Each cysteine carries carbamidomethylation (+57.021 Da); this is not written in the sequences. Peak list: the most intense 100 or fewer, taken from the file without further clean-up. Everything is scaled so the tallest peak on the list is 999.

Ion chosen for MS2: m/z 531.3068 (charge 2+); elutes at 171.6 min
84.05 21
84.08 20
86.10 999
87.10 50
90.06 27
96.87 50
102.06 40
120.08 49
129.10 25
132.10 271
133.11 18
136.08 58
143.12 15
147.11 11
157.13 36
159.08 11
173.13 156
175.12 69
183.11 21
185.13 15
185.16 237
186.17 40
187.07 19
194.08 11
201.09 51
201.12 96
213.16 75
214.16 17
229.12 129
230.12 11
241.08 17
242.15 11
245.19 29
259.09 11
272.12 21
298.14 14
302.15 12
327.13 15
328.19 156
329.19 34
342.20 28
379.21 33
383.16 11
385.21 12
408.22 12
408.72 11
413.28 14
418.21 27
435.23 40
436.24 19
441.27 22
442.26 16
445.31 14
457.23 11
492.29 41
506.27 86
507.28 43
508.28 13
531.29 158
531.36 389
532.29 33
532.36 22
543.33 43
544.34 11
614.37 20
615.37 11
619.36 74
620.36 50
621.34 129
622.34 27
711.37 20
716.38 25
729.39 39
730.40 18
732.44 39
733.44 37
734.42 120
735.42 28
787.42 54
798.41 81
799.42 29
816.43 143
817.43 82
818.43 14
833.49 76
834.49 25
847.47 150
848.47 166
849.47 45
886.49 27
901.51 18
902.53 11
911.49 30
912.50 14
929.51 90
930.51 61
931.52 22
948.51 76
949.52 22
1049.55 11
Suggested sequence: IDVIEIGFR
Assignment confidence: 90%
Competing matches: none
Modifications: none
Formula: C49H80N12O14
Theoretical neutral mass: 1060.5917 Da
Error: +6.9 ppm
Backbone bonds with an ion: 7 of 8
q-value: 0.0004
What each peak is:
- 84.05: E-H2O immonium
- 86.10: L/I immonium
- 87.10: L/I immonium isotope
- 102.06: E immonium
- 120.08: F immonium
- 175.12: y1
- 201.12: a2
- 229.12: b2
- 230.12: b2 isotope
- 328.19: b3
- 329.19: b3 isotope
- 342.20: int. VIE
- 379.21: y3
- 413.28: a4
- 441.27: b4
- 457.23: int. DVIE
- 492.29: y4
- 621.34: y5
- 622.34: y5 isotope
- 734.42: y6
- 735.42: y6 isotope
- 833.49: y7
- 834.49: y7 isotope
- 948.51: y8
- 949.52: y8 isotope
Probable second peptide in the scan: VIDLLAPYR/2 at m/z 530.31, with b2 213.16, y3 435.23, y4 506.27, y5 619.36, y6 732.44, y7 847.47

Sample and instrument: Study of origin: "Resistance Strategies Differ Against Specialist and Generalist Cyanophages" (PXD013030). Sample conditions: organism: Synechococcus; treatment: cyanophage infection. Peptides were produced with trypsin as the protease. The fragmentation method was HCD, and the measurements were made on Q Exactive.